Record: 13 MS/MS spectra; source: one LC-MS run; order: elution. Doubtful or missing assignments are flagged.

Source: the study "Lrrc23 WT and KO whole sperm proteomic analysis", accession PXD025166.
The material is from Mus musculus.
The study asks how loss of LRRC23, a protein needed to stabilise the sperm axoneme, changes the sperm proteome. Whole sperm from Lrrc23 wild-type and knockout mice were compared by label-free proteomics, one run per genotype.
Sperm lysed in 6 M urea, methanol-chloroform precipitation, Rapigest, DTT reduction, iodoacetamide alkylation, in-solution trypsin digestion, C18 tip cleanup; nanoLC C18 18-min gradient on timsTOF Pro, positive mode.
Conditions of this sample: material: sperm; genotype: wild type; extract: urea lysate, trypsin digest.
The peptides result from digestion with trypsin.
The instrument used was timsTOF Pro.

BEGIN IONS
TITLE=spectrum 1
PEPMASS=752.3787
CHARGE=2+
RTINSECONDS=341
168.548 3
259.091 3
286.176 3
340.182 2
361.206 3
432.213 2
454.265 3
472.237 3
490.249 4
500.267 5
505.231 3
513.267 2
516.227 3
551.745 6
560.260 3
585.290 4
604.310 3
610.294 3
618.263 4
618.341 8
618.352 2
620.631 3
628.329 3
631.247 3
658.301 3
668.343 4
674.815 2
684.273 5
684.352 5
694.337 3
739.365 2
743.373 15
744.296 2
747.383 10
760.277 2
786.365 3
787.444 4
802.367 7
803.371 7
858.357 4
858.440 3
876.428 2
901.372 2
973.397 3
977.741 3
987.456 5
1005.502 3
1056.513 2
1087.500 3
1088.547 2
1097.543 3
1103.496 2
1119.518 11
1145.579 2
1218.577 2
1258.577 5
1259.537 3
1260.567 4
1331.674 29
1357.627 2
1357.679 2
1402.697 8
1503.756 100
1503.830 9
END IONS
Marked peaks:
y3 +DVK	361.21
y4 +E	490.25
y5 +K	618.34
y6 +E	747.38
y7 +E	876.43
y9 +DQ	1119.52
y9++	560.26
y10 +V	1218.58
y11 +L	1331.67
y12 +A	1402.70
b3 +TAL	286.18
b5 +VD	500.27
b6 +Q	628.33
b11	1258.58
b12 +V	1357.63
y4-H2O	472.24
y8-NH3	987.46
y9-NH3++	551.75
b7-H2O	739.37
parent-H2O++	743.37
parent	1503.76
int. EEKE	516.23
Proposed sequence: TALVDQEEKEDVK, probability 99%
Calculated monoisotopic mass: 1502.7464 Da; Backbone bonds with an ion: 12 of 12; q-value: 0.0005; Peptide ends: one end was not made by the enzyme

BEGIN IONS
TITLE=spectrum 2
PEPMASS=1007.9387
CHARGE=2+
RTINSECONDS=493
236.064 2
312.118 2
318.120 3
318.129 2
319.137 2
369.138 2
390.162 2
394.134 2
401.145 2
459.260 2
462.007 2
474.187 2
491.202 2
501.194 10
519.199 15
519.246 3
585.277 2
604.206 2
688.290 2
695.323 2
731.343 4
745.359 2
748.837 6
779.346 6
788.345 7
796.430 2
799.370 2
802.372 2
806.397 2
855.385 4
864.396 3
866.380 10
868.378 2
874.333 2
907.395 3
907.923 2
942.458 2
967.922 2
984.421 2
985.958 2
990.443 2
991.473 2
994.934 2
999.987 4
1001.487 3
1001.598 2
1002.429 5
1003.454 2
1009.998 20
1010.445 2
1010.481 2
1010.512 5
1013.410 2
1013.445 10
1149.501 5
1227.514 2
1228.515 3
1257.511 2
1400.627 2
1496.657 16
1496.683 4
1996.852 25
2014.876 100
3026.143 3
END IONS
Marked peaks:
y7	779.35
y8 +S	866.38
y9 +F	1013.45
y11 +DV	1227.51
y14 +PAT	1496.68
y14++	748.84
y15++ +T	799.37
y17++ +SE	907.40
b5	519.20
b8 +PAT	788.35
b10 +DV	1002.43
b11 +F	1149.50
y16-NH3++	855.39
b5-H2O	501.19
b10-H2O	984.42
parent	2014.88
int. SET	318.13
y11 13C	1228.52
Proposed sequence: (+57.02)-GSSETPATDVFSSTEEGEK, probability 35%

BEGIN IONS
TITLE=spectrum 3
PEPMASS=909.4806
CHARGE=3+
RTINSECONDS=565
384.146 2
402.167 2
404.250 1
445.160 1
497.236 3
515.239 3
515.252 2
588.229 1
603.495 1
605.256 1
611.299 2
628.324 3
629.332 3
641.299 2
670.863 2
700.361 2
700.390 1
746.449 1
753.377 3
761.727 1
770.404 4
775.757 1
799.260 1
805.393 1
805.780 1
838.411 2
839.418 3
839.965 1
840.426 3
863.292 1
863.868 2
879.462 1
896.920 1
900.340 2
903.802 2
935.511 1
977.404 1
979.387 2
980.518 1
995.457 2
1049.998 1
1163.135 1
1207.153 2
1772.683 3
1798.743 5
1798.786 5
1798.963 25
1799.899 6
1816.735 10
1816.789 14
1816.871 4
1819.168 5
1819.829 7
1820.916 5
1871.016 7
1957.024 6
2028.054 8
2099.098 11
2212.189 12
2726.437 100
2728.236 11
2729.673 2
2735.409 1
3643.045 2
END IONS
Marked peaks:
y17	1798.96
y18++ +A	935.51
y19 +S	1957.02
y20 +A	2028.05
y21 +A	2099.10
y22 +L	2212.19
y23++ +I	1163.14
b4	402.17
b5 +I	515.25
b6 +L	628.32
b8 +AA	770.40
b4-H2O	384.15
b5-H2O	497.24
b9-H2O	839.42
parent-NH3+++	903.80
parent	2726.44
Proposed sequence: (+57.02)-GAESILAASAPPQHQERPGAVAIGSVR, probability 15%; or GAE(+57.02)SILAASAPPQHQERPGAVAIGSVR, probability 10%

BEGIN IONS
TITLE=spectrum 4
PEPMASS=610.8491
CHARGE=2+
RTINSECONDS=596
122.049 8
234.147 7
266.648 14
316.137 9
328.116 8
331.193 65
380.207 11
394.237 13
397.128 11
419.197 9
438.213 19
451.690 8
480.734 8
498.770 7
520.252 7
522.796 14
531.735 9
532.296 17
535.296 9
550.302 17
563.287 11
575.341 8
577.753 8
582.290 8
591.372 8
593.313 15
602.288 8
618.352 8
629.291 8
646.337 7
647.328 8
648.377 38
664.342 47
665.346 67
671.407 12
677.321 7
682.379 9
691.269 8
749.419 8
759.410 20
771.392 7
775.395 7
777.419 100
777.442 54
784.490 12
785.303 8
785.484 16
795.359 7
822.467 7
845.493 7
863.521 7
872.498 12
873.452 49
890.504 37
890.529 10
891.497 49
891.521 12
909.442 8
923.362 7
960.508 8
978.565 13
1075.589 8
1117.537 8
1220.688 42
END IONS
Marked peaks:
y2 +SK	234.15
y3 +P	331.19
y6 +NLI	671.41
y7 +I	784.49
y8 +H(+57.02)	978.57
b4	550.30
b5 +N	664.34
b6 +L	777.42
b7 +I	890.50
b3-H2O	419.20
b4-H2O	532.30
b5-H2O	646.34
b6-H2O	759.41
b6-H2O++	380.21
b7-H2O	872.50
parent	1220.69
int. LH(+57.02)IN	535.30
Proposed sequence: ELH(+57.02)INLIPSK, probability 70%

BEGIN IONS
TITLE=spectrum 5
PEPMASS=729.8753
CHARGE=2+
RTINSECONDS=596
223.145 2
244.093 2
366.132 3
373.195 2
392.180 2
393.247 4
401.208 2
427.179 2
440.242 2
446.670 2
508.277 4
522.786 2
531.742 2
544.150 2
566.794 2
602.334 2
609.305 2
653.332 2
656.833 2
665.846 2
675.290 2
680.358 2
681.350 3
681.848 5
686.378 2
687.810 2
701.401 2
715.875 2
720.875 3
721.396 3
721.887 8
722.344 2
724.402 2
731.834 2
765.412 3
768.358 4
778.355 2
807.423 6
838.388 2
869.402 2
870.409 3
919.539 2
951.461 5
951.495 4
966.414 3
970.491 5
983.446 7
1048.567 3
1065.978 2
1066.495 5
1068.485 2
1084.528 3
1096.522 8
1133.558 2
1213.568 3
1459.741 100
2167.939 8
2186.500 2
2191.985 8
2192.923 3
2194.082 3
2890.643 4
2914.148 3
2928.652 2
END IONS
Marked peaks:
y6	765.41
y8 +GE	951.46
y9 +D	1066.50
y12++ +PVV	681.35
b4	393.25
b5 +D	508.28
b8 +GEL	807.42
b9 +Y	970.49
b10 +N	1084.53
b11 +E	1213.57
parent-H2O++	720.88
Proposed sequence: PPVVDGELYNEVK, probability 90%
Calculated monoisotopic mass: 1457.7402 Da; Backbone bonds with an ion: 8 of 12; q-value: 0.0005; Peptide ends: one end was not made by the enzyme

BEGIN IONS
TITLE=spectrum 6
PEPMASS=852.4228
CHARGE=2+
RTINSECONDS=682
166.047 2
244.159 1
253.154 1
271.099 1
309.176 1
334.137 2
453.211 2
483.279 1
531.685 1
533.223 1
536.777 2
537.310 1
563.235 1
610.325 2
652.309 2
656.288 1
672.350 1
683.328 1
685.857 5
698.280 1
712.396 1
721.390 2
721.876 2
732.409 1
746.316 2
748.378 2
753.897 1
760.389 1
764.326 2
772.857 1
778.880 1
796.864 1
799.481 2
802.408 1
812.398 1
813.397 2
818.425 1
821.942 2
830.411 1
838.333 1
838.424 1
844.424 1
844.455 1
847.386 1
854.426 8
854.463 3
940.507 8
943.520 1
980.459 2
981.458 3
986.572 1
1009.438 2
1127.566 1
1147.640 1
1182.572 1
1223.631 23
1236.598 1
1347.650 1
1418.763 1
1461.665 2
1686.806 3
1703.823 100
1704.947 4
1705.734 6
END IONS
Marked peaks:
y8	940.51
y11 +PGE	1223.63
y12++ +F	685.86
y14++ +DA	778.88
b3 +FDA	334.14
b7	764.33
b7-H2O	746.32
parent	1703.82
Proposed sequence: FDAFPGEPDKELNPK, probability 40%

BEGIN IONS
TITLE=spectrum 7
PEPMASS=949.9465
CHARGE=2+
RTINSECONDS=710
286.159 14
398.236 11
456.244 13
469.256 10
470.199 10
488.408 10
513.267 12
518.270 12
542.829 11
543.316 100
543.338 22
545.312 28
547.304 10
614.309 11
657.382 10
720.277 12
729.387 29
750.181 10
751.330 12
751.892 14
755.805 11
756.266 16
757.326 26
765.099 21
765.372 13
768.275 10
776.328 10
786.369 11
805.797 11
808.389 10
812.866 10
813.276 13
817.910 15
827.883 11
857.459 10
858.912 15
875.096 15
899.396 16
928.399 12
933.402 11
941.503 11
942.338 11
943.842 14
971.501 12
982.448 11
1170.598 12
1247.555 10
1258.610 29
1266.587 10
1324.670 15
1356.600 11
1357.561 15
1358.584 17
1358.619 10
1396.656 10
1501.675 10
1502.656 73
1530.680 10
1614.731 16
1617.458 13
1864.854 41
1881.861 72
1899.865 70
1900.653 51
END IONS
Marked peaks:
y5	543.32
y6 +W	729.39
y7 +Q	857.46
y8 +N	971.50
y13	1501.68
y13++	751.33
y14 +I	1614.73
b3 +(+57.02)-NLI	398.24
b4 +D	513.27
b6 +ED	757.33
b8 +GN	928.40
b11 +NQW	1356.60
Proposed sequence: (+57.02)-NLIDEDGNNQWPEGLK, probability 70%

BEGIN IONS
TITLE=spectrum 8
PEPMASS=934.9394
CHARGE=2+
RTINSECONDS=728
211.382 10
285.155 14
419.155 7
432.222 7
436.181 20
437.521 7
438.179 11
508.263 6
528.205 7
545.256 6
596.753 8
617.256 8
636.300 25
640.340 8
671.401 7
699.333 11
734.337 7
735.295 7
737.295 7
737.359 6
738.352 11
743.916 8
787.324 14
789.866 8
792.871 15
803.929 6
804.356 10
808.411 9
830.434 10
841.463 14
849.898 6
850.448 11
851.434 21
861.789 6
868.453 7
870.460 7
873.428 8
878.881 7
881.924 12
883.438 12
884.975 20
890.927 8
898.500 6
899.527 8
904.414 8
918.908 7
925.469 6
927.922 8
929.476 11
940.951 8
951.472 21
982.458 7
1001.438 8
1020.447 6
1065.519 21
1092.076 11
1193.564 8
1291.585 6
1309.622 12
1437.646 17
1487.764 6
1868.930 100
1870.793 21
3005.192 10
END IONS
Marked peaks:
y3 +C(+57.02)EK	436.18
y5 +SI	636.30
y6 +T	737.36
y7 +L	850.45
y8 +T	951.47
y9 +N	1065.52
y10 +Q	1193.56
y12 +ED	1437.65
y13++ +F	792.87
b2 +(+57.02)-NL	285.16
b3 +F	432.22
b6 +EDQ	804.36
y3-NH3	419.16
y11-NH3	1291.59
b6-NH3	787.32
b8-H2O	1001.44
Proposed sequence: (+57.02)-NLFEDQNTLTSIC(+57.02)EK, probability 70%

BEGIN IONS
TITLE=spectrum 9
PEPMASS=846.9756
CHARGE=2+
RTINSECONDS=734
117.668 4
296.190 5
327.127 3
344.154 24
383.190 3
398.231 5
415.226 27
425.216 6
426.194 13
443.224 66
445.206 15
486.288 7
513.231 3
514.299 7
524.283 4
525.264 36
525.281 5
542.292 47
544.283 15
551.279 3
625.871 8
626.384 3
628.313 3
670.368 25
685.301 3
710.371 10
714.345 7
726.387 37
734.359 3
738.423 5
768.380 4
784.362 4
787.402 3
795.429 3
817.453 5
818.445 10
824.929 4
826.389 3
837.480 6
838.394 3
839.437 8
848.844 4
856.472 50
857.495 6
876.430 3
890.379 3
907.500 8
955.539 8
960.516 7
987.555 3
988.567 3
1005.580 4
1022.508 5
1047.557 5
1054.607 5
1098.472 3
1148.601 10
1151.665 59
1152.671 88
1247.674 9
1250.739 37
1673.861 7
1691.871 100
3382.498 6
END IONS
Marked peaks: no assignments
Proposed sequence: unidentified

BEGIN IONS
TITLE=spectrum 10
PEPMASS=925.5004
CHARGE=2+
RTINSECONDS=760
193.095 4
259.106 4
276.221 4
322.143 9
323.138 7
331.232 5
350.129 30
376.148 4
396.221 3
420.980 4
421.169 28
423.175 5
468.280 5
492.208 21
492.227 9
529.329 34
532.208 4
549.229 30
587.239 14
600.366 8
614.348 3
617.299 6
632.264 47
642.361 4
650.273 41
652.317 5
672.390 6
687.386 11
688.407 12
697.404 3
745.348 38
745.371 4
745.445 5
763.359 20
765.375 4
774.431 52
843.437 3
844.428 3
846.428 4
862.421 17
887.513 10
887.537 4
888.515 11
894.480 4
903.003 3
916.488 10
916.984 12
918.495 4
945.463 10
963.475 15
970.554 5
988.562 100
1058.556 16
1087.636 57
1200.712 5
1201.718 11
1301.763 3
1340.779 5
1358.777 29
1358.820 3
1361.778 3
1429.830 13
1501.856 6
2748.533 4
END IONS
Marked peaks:
y3 +AIK	331.23
y5 +PT	529.33
y6 +A	600.37
y7 +S	687.39
y8 +S	774.43
y9 +L	887.51
y10 +T	988.56
y11 +V	1087.64
y12 +L	1200.71
y13 +T	1301.76
y14 +G	1358.78
y15 +A	1429.83
b2 +(+57.02)-YE	350.13
b3 +A	421.17
b4 +A	492.21
b5 +G	549.23
b6 +T	650.27
b7 +L	763.36
b8 +V	862.42
b9 +T	963.48
y10-H2O	970.55
y14-H2O	1340.78
b6-H2O	632.26
b7-H2O	745.35
b8-H2O	844.43
b9-H2O	945.46
b10-H2O	1058.56
a1	193.10
a2	322.14
parent-H2O++	916.49
parent-NH3++	916.98
y9 13C	888.52
Proposed sequence: (+57.02)-YEAAGTLVTLSSAPTAIK, probability 75%

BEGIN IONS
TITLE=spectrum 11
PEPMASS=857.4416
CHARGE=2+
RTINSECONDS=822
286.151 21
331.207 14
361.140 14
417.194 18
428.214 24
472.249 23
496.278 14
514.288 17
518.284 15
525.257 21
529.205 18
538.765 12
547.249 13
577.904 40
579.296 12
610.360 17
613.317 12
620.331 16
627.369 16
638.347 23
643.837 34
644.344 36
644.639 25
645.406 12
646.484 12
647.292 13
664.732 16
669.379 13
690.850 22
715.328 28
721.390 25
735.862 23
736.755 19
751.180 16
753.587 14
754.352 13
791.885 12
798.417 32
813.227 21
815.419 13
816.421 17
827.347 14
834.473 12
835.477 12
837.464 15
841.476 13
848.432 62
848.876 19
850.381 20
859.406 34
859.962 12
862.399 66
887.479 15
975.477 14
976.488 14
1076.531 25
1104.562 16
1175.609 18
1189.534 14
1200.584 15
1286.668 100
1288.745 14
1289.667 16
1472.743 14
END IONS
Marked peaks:
y4	472.25
y7 +GEG	715.33
y8 +F	862.40
y9 +L	975.48
y10 +T	1076.53
y10++	538.77
y12 +PI	1286.67
y12++	643.84
y14 +GE	1472.74
b4	428.21
b5 +P	525.26
b6 +I	638.35
y2-H2O	286.15
b6-H2O	620.33
b7-H2O	721.39
b8-H2O	834.47
parent-H2O++	848.43
y12++ 13C	644.34
b8-H2O 13C	835.48
y9 13C	976.49
Proposed sequence: (+57.02)-ALGEPITLFGEGPAER, probability 70%

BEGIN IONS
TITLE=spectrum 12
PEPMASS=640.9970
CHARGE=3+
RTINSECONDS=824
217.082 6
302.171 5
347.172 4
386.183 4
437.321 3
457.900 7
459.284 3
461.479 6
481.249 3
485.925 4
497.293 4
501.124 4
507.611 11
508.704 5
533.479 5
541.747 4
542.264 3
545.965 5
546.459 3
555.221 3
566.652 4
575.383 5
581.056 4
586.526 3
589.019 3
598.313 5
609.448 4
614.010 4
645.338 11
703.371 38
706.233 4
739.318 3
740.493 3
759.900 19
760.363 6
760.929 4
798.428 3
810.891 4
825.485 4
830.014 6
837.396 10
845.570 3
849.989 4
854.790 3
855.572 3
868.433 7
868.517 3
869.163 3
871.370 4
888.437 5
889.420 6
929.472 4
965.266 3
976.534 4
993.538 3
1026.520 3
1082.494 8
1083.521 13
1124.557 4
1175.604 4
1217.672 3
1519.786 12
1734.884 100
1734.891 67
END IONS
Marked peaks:
y5	645.34
y6 +D	760.36
y7 +Q	888.44
y8 +H(+57.02)	1082.49
y8++	541.75
y9++ +L	598.31
y11++ +PI	703.37
y12++ +L	759.90
y14 +SE	1734.89
Proposed sequence: SVSELPILH(+57.02)QDWLNGR, probability 75%

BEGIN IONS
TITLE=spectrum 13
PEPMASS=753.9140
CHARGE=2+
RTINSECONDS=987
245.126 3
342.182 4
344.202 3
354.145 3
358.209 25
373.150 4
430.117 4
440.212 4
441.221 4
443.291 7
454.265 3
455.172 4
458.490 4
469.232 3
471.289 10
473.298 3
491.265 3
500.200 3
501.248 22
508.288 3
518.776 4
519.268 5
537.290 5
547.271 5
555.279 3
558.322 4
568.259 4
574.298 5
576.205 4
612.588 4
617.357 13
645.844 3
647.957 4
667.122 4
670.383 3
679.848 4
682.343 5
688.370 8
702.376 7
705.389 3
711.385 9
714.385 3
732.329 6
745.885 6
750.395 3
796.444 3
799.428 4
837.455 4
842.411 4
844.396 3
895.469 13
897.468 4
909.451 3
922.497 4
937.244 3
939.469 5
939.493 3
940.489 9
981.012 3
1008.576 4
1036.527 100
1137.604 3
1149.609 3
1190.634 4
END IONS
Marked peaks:
y4	501.25
y6 +PL	711.39
y7 +M	842.41
y8 +P	939.47
y9 +P	1036.53
y9++	518.78
y10 +L	1149.61
y12++ +FL	705.39
b2 +PF	245.13
b3 +L	358.21
b4 +L	471.29
b7 +PPM	796.44
int. MPL	342.18
Proposed sequence: PFLLPPMPLPPC(+57.02)K, probability 99%
Calculated monoisotopic mass: 1505.8139 Da; Backbone bonds with an ion: 8 of 12; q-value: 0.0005